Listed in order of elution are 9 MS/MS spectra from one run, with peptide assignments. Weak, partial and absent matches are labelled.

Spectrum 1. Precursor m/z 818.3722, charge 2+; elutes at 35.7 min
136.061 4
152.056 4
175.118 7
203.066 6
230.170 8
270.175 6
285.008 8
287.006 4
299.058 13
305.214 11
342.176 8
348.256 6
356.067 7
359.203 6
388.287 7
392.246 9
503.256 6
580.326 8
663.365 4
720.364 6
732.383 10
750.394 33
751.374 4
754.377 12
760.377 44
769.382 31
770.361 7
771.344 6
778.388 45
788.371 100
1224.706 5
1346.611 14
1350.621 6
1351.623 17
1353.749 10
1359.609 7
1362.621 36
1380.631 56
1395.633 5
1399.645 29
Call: (+304.21)-STSST(+79.97)PGMGSPSR
Reliability: low, 60%
Other possibilities: (+304.21)-STSS(+79.97)TPGMGSPSR (very low, 35%)
Explained peaks, assuming the first: 788.371 (y8), 750.394 (b5-H3PO4), 769.382 (prec-H3PO4++), 305.214 (cleaved tag), 392.246 (b1), 580.326 (b3), 342.176 (y3-NH3), 770.361 (y8-H2O), 175.118 (y1), 359.203 (y3), 771.344 (y8-NH3), 503.256 (y5)

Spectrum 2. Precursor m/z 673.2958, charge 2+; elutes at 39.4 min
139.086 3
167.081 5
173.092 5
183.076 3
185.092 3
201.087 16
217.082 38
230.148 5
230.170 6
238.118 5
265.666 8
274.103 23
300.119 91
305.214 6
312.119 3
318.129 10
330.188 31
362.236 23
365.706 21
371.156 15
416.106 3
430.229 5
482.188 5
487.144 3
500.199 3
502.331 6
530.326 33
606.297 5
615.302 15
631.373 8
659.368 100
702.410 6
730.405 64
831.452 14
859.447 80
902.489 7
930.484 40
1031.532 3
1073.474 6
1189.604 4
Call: (+304.21)-GPAEAEATT(+79.97)D
Reliability: high, 99%
Explained peaks: 659.368 (b4), 859.447 (b6), 730.405 (b5), 930.484 (b7), 217.082 (y2-H3PO4), 530.326 (b3), 362.236 (b1), 201.087 (int. AE), 831.452 (a6), 318.129 (y3-H3PO4), 631.373 (a4), 902.489 (a7), 502.331 (a3), 702.410 (a5), 305.214 (cleaved tag), 173.092 (int. AT), 416.106 (y3), 1031.532 (b8), 183.076 (int. AE-H2O), 487.144 (y4)

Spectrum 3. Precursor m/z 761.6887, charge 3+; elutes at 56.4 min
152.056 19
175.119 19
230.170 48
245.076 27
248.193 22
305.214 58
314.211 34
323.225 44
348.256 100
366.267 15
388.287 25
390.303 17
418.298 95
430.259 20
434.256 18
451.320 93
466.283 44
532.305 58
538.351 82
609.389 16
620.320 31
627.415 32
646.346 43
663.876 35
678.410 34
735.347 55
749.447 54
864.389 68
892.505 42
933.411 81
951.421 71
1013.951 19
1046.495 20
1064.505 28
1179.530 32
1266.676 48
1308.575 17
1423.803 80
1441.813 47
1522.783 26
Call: (+304.21)-EADDESLDEQAS(+79.97)ASK(+304.21)
Reliability: high, 99%
Explained peaks: 451.320 (y1), 538.351 (y2), 933.411 (b6-H2O), 951.421 (b6), 864.389 (b5), 305.214 (cleaved tag), 735.347 (b4), 749.447 (y5-H3PO4), 678.410 (y4-H3PO4), 1179.530 (b8), 620.320 (b3), 1064.505 (b7), 245.076 (int. DE), 1046.495 (b7-H2O), 434.256 (b1), 1308.575 (b9), 609.389 (y3)

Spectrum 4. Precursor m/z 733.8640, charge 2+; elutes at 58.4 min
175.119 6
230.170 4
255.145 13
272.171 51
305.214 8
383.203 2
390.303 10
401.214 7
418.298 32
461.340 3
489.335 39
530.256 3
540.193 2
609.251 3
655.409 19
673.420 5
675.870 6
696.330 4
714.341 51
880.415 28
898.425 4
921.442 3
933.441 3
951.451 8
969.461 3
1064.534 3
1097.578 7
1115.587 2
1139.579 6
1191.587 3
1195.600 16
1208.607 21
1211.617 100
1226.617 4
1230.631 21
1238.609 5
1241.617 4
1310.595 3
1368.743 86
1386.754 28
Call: (+304.21)-LAPS(+79.97)PSEEPR
Reliability: fairly high, 95%
Other possibilities: (+304.21)-LAPSPS(+79.97)EEPR (very low, 5%)
Explained peaks, assuming the first: 272.171 (y2), 714.341 (y6), 489.335 (b2), 418.298 (b1), 880.415 (y8-H3PO4), 655.409 (b4-H3PO4), 255.145 (y2-NH3), 390.303 (a1), 951.451 (y9-H3PO4), 305.214 (cleaved tag), 401.214 (y3), 1097.578 (b8-H3PO4), 175.119 (y1), 696.330 (y6-H2O), 461.340 (a2), 530.256 (y4), 383.203 (y3-H2O)

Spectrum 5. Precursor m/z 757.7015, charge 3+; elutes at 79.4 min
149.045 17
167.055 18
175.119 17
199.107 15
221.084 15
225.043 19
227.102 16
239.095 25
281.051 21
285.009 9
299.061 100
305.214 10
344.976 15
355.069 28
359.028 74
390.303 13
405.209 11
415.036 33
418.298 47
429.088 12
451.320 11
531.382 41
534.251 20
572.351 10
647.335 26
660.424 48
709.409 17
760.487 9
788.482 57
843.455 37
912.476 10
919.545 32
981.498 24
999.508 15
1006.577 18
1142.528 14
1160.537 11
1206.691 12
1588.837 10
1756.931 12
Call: (+304.21)-IIEQPEC(+57.02)SS(+79.97)PVIETER
Reliability: fairly high, 95%
Explained peaks: 788.482 (b4), 660.424 (b3), 418.298 (b1), 531.382 (b2), 843.455 (y7), 647.335 (y5), 534.251 (y4), 175.119 (y1), 999.508 (y9-H3PO4), 390.303 (a1), 405.209 (y3), 912.476 (y8-H3PO4), 305.214 (cleaved tag), 760.487 (a4)

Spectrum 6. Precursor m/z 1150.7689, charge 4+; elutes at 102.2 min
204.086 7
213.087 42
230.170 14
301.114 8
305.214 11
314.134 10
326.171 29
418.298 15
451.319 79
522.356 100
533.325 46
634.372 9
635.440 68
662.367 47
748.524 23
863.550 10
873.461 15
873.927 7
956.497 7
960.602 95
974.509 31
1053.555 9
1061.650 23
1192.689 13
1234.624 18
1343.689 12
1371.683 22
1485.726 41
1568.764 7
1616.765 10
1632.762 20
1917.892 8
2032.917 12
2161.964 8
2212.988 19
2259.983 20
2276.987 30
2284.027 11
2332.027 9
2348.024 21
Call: (+304.21)-IDEPNTPYHNM(+15.99)IGDDEDAYS(+79.97)DSEGNEVMTPDILAK(+304.21)
Reliability: low, 50%
Other possibilities: (+304.21)-IDEPNTPYHNM(+15.99)IGDDEDAYSDS(+79.97)EGNEVMTPDILAK(+304.21) (low, 50%)
Explained peaks, assuming the first: 522.356 (y2), 960.602 (y6), 451.319 (y1), 635.440 (y3), 662.367 (b3), 533.325 (b2), 213.087 (int. PD), 1485.726 (b10), 974.509 (b6), 2276.987 (b17), 326.171 (int. PDI), 1061.650 (y7), 748.524 (y4), 1371.683 (b9), 2348.024 (b18), 1632.762 (b11), 2212.988 (b17-CH4SO), 1234.624 (b8), 418.298 (b1), 873.461 (b5), 1192.689 (y8), 1343.689 (a9), 2032.917 (b15), 305.214 (cleaved tag), 2284.027 (b18-CH4SO), 863.550 (y5), 314.134 (int. TPD), 1053.555 (b7-H2O), 634.372 (a3), 2161.964 (b16), 1917.892 (b14), 301.114 (int. EGN), 956.497 (b6-H2O), 1568.764 (b11-CH4SO)

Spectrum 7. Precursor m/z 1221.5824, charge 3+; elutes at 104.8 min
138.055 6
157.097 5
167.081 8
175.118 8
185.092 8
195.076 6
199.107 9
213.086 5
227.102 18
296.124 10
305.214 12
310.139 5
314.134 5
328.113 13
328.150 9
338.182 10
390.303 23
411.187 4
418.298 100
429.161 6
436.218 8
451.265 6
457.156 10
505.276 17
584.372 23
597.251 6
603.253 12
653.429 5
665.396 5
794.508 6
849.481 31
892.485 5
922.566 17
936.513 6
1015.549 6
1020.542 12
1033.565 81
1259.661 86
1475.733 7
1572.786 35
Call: (+304.21)-IPS(+79.97)PLQPETEGTPDDEPSEPEPSPSTLIYR
Reliability: fairly high, 90%
Explained peaks: 418.298 (b1), 1259.661 (y11), 1033.565 (y9), 1572.786 (y14), 849.481 (y7), 390.303 (a1), 584.372 (b3-H3PO4), 227.102 (int. PE), 922.566 (b6-H3PO4), 328.113 (int. PDD), 603.253 (int. PS(+79.97)PLQ), 1020.542 (b6), 305.214 (cleaved tag), 338.182 (y2), 457.156 (int. PDDE), 296.124 (int. TPD-H2O), 199.107 (int. TP), 328.150 (int. PET), 185.092 (int. PS), 175.118 (y1), 167.081 (int. PS-H2O), 1475.733 (y13), 451.265 (y3), 1015.549 (y9-H2O), 794.508 (b5-H3PO4), 429.161 (int. TPDD), 936.513 (y8), 157.097 (int. PS-CO), 213.086 (int. PD), 665.396 (y5), 314.134 (int. TPD), 310.139 (int. PET-H2O), 892.485 (b5), 411.187 (int. PSEP)

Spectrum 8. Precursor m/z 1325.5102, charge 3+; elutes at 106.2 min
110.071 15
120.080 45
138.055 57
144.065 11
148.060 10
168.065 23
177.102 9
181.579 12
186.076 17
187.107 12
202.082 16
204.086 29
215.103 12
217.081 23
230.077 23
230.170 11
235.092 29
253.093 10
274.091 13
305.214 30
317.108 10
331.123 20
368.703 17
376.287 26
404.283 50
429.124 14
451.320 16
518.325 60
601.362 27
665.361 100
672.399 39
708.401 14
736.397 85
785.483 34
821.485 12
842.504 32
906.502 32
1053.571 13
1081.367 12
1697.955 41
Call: (+304.21)-VNM(+15.99)ALGFS(+79.97)DFDLSEGDDDDHDGDDAENDVDNSE
Reliability: low, 55%
Other possibilities: (+304.21)-VNM(+15.99)ALGFSDFDLS(+79.97)EGDDDDHDGDDAENDVDNSE (very low, 25%); (+304.21)-VNM(+15.99)ALGFSDFDLSEGDDDDHDGDDAENDVDNS(+79.97)E (very low, 5%)
Explained peaks, assuming the first: 665.361 (b3), 736.397 (b4), 518.325 (b2), 404.283 (b1), 120.080 (F immonium), 672.399 (b4-CH4SO), 785.483 (b5-CH4SO), 842.504 (b6-CH4SO), 906.502 (b6), 305.214 (cleaved tag), 235.092 (y2), 601.362 (b3-CH4SO), 376.287 (a1), 230.077 (int. ND), 217.081 (y2-H2O), 331.123 (y3-H2O), 202.082 (int. NS), 110.071 (H immonium), 708.401 (a4), 1053.571 (b7), 187.107 (int. DV-CO), 215.103 (int. DV), 148.060 (y1), 317.108 (int. DNS), 253.093 (int. DH)

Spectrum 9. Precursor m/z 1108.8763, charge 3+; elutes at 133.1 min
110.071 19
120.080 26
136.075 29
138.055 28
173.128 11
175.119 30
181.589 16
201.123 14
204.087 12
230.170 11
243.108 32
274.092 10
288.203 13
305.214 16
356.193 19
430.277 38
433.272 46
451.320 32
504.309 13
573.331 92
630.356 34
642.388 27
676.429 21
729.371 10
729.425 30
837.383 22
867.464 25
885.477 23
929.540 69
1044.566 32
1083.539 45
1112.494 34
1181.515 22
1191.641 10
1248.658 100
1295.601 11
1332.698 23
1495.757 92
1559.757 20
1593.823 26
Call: (+304.21)-QAS(+79.97)PSQESINQLVYM(+15.99)GFDTVVAEAALR
Reliability: high, 98%
Explained peaks: 1248.658 (y12), 573.331 (b3-H3PO4), 929.540 (y9), 433.272 (b1), 430.277 (y4), 630.356 (y6), 1112.494 (b7), 1044.566 (y10), 243.108 (int. NQ), 175.119 (y1), 729.425 (y7), 136.075 (Y immonium), 1593.823 (y15-CH4SO), 120.080 (F immonium), 885.477 (b6-H3PO4), 837.383 (b5-H2O), 1181.515 (b8-H2O), 356.193 (int. INQ), 305.214 (cleaved tag), 201.123 (int. SI), 504.309 (b2), 288.203 (y2), 173.128 (int. SI-CO), 1191.641 (y11)

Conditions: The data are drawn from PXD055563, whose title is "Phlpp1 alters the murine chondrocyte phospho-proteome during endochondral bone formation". The sample under study is from Mus musculus. Experimental condition: material: chondrocytes; extract: phosphopeptide enriched (Fe-NTA); fraction: 12. Enzyme used for proteolysis: trypsin. Measurements were performed with Orbitrap Fusion Lumos as the instrument.